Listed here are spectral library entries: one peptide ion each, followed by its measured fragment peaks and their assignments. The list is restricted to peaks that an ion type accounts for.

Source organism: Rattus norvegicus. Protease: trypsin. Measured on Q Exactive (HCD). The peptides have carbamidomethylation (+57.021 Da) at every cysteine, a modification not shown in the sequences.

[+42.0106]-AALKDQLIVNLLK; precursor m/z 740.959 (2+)
> 147.113 2699 "y1"
> 185.092 4819 "b2"
> 200.140 499 "int NL-CO"
> 214.119 1456 "int VN"
> 228.134 660 "int NL"
> 242.186 1913 "y2-H2O"
> 244.093 769 "int DQ"
> 244.129 474 "int KD"
> 260.197 3655 "y2"
> 270.181 2639 "a3"
> 298.176 2567 "b3"
> 327.203 1570 "int IVN"
> 341.218 579 "int NLL"
> 357.176 1418 "int DQL"
> 357.215 396 "int LKD"
> 373.281 1527 "y3"
> 391.723 468 "b7^2+"
> 440.288 861 "int LIVN"
> 448.266 1549 "b8^2+"
> 470.264 1051 "int DQLI"
> 485.271 946 "int LKDQ"
> 487.323 3503 "y4"
> 497.800 1150 "b9^2+"
> 523.285 507 "b5-H2O"
> 541.297 2216 "b5"
> 583.861 398 "y10-NH3^2+"
> 586.392 3518 "y5"
> 592.373 3407 "y10^2+"
> 611.363 1179 "b11^2+"
> 648.916 1314 "y11^2+"
> 669.359 1732 "b6"
> 684.437 1027 "y12^2+"
> 699.476 2575 "y6"
> 731.954 566 "parent-H2O^2+"
> 732.448 962 "parent-NH3^2+"
> 754.445 445 "a7"
> 764.432 394 "b7-H2O"
> 782.444 3565 "b7"
> 812.565 1997 "y7"
> 867.527 426 "a8"
> 895.524 2808 "b8"
> 923.593 978 "y8-NH3"
> 940.619 2398 "y8"
> 994.592 1490 "b9"
> 1037.635 1199 "y9-H2O"
> 1055.645 10000 "y9"
> 1091.612 873 "b10-NH3"
> 1108.638 2124 "b10"
> 1166.719 558 "y10-NH3"
> 1183.739 5637 "y10"
> 1221.722 959 "b11"
> 1296.828 720 "y11"
Estimated confidence: 0.99

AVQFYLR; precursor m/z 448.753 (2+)
> 143.118 8296 "a2"
> 171.113 2821 "b2"
> 175.119 4996 "y1"
> 271.177 1260 "a3"
> 288.203 8684 "y2"
> 299.172 1353 "b3"
> 451.266 2656 "y3"
> 598.334 6508 "y4"
> 709.371 2288 "y5-NH3"
> 726.393 10000 "y5"
Estimated confidence: 0.98

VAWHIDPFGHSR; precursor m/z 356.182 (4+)
> 143.117 2465 "a2"
> 159.092 2713 "imm W"
> 171.112 1329 "b2"
> 175.119 2613 "y1"
> 245.126 785 "y2-NH3"
> 262.151 2460 "y2"
> 350.680 1390 "y6^2+"
> 366.177 4119 "int HID"
> 395.180 2396 "int AWH"
> 399.213 2784 "y3"
> 456.230 10000 "y4"
> 552.252 1193 "int WHID"
> 603.298 4013 "y5"
> 700.350 5476 "y6"
> 815.372 1723 "y7"
Estimated confidence: 0.99